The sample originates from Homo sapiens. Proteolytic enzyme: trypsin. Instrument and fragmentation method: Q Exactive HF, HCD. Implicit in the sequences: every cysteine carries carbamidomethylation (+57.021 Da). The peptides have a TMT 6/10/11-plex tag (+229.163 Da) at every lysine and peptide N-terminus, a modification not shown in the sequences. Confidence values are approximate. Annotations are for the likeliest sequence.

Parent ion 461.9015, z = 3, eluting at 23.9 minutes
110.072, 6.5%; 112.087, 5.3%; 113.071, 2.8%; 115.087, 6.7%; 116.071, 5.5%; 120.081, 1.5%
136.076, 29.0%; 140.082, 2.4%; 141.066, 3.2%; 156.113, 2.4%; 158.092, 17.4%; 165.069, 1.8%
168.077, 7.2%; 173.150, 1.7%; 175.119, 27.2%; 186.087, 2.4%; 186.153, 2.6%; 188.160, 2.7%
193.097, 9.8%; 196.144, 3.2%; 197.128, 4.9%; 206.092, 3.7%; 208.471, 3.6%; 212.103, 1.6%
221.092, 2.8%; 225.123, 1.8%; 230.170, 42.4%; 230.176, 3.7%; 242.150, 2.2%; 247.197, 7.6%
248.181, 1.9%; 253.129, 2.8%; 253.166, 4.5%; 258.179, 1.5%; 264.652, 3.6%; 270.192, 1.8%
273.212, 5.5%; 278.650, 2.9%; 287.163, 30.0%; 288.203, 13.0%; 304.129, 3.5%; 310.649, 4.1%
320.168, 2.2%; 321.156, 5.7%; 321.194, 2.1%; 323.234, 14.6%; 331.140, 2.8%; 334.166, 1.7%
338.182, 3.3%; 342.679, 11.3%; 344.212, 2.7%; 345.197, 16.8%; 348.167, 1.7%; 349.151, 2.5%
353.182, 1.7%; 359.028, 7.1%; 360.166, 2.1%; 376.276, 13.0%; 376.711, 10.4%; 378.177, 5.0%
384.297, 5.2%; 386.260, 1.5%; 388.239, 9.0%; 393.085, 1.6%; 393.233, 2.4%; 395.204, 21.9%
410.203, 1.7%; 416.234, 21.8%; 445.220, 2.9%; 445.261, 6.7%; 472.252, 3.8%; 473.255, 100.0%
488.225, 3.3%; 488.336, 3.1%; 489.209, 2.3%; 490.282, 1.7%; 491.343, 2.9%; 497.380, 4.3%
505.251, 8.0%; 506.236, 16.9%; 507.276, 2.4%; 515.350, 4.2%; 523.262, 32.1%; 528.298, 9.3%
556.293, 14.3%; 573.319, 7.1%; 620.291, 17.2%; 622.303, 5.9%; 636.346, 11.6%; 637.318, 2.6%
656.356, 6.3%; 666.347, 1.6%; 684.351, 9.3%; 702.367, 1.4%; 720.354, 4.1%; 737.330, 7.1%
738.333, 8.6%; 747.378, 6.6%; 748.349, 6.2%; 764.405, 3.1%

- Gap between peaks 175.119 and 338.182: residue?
  The interval measures 163.063 and matches tyrosine (Y), residue mass 163.063.

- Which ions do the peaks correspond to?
  175.119 y1+ +R, 338.182 y2+ +Y, 395.204 y3+ +G, 523.262 y4+ +Q, 636.346 y5+ +L, 764.405 y6+ +Q, 345.197 b1+ +D, 416.234 b2+ +A, 473.255 b3+ +G, 620.291 b4+ +M[Oxidation], 748.349 b5+ +Q, 158.092 y1-NH3+, 321.156 y2-NH3+, 378.177 y3-NH3+, 505.251 y4-H2O+, 506.236 y4-NH3+, 747.378 y6-NH3+, 556.293 b4-CH4SO+, 684.351 b5-CH4SO+, 388.239 a2+, 445.261 a3+, 720.354 a5+, 186.087 internal QG, 193.097 internal GY-CO, 221.092 internal GY, 242.150 internal QL, 349.151 internal QGY, 112.087 imm(R-NH3), 136.076 imm(Y), 230.170 intact tag

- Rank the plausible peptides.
  DAGM[Oxidation]QLQGYR
Confidence: confident, 99%

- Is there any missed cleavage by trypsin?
  It has none.

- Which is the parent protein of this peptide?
  Aspartate aminotransferase, mitochondrial (GOT2, P00505), residues 171 to 180.